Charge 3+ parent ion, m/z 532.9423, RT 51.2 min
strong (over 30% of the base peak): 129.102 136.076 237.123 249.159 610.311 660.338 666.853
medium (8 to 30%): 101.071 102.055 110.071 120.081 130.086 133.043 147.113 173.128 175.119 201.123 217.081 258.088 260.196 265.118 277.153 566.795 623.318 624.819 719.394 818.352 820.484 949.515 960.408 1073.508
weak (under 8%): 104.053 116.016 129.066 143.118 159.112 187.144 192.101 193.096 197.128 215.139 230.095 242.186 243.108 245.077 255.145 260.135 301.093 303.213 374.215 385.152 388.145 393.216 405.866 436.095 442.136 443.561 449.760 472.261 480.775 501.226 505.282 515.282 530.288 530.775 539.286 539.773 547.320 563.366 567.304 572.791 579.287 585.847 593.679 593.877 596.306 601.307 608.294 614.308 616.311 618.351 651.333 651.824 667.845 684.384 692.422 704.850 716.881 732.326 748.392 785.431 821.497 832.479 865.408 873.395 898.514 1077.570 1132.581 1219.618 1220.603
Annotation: 101.07 [Imm-Q]; 129.10 [y1-H2O]; 130.09 [y1-NH3]; 136.08 [Imm-Y]; 147.11 [y1]; 173.13 [internal IS-CO]; 187.14 [internal LT-CO]; 197.13 [internal LT-H2O]; 201.12 [internal IS]; 215.14 [internal LT]; 237.12 [a2]; 242.19 [y2-H2O]; 249.16 [internal YI-CO]; 260.20 [y2]; 265.12 [b2]; 277.15 [internal YI]; 388.15 [internal SGDQ]; 472.26 [y8-NH3 2+]; 480.78 [y8 2+]; 566.80 [y10 2+]; 601.31 [y11-H2O 2+]; 610.31 [y11 2+]; 618.35 [y5]; 666.85 [y12 2+]; 719.39 [y6]; 748.39 [y13 2+]; 832.48 [y7]; 1132.58 [y10]; 1219.62 [y11]
Putative IDs:
- TYISGDQLTKDDIK (0.99)
Modified residues: none | Chemical formula: C69H113N17O26 | Monoisotopic mass: 1595.8043 Da | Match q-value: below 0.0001 | Precursor neutral mass: 1595.805 Da

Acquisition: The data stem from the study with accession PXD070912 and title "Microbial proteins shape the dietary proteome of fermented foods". Conditions of this sample: material: tempeh; extract: SDS lysate, S-Trap tryptic peptides. Digestion was done with trypsin. The spectra come from Orbitrap Exploris 480, and fragmentation was by HCD.